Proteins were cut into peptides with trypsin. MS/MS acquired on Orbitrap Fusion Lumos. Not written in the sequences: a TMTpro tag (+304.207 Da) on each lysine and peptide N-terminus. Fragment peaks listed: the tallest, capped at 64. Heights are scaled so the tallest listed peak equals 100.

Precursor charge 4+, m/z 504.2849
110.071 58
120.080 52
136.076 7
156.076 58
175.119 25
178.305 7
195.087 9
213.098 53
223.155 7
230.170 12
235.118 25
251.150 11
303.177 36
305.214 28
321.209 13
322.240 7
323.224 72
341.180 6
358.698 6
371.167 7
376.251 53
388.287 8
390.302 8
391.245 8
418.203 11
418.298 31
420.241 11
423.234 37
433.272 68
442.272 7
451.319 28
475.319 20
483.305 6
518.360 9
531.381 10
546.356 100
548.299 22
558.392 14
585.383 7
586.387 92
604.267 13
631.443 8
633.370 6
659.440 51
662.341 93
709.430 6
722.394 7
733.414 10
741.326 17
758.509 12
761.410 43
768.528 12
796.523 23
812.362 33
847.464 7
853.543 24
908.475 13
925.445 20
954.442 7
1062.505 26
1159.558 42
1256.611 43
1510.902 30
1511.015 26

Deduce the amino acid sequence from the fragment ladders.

The 4+ precursor ion, m/z 504.2849, has neutral mass 2013.110 Da.

The y-ion series, read from the C-terminus, with a start of 19.018 (water plus a proton):
y1 175.119: +156.101 = R
y(n) 303.177: +128.058 = possibly Q, or A + G
y(n) 418.203: +115.026 = perhaps D
y(n) 604.267: +186.064 = possibly W, or A + D, or E + G
y(n) 741.326: +137.059 = H
y(n) 812.362: +71.036 = A
y(n) 925.445: +113.083 = L/I
y(n) 1062.505: +137.060 = H
y(n) 1159.558: +97.053 = P
y(n) 1256.611: +97.053 = P
From the last y ion to the whole peptide (MH+): 757.51 = a gap (residues unknown)

b ions, from the N-terminus, starting at a proton (1.007):
b1 433.272: +432.265 = Q with the terminal +304.21
b2 546.356: +113.084 = L/I
b3 659.440: +113.084 = L/I
b4 758.509: +99.069 = V

Sequence with mass gaps: QLLVPPHLAH[gap 186.064][gap 115.026][gap 128.058]R. Mass does not tell L from I, so L stands for either.

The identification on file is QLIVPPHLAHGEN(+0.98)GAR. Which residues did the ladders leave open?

The gap of 186.064 is GE, calculated 186.064.
The gap of 115.026 is N(+0.98), calculated 115.027.
The gap of 128.058 is GA, calculated 128.059.
Calculated mass 2013.108 Da; observed 2013.110 Da.

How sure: 0.99
Matched peaks: imm. H (110.071) | y1 (175.119) | y3 (303.177) | tag ion (305.214) | y7^2+ (371.167) | y4 (418.203) | b1 (433.272) | a2 (518.360) | b2 (546.356) | y6 (604.267) | a3 (631.443) | b3 (659.440) | y7 (741.326) | b4 (758.509) | y8 (812.362) | b13-18^2+ (847.464) | y9 (925.445) | y10 (1062.505) | y11 (1159.558) | y12 (1256.611)